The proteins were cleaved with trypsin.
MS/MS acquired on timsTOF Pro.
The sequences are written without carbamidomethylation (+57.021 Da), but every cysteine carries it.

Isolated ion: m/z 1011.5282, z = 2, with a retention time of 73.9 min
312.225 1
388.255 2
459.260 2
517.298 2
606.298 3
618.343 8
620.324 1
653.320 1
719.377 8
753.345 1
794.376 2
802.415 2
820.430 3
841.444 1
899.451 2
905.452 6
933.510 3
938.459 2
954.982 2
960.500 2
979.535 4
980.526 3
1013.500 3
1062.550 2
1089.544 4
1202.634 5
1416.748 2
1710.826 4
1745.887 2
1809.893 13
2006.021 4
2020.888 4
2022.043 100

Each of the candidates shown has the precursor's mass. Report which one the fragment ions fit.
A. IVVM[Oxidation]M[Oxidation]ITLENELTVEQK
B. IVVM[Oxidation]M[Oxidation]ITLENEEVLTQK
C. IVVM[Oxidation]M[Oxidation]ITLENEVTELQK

The answer is C, IVVM[Oxidation]M[Oxidation]ITLENEVTELQK.

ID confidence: very strong
Fragment matches:
312.225  b3
388.255  y3
459.260  b4
517.298  y4
606.298  b5
618.343  y5
719.377  b6
802.415  b7-H2O
820.430  b7
905.452  y15++
933.510  b8
954.982  y16++
960.500  y8
1062.550  b9
1089.544  y9
1202.634  y10
1416.748  y12
1710.826  y14
1745.887  y15-CH4SO
1809.893  y15
2022.043  p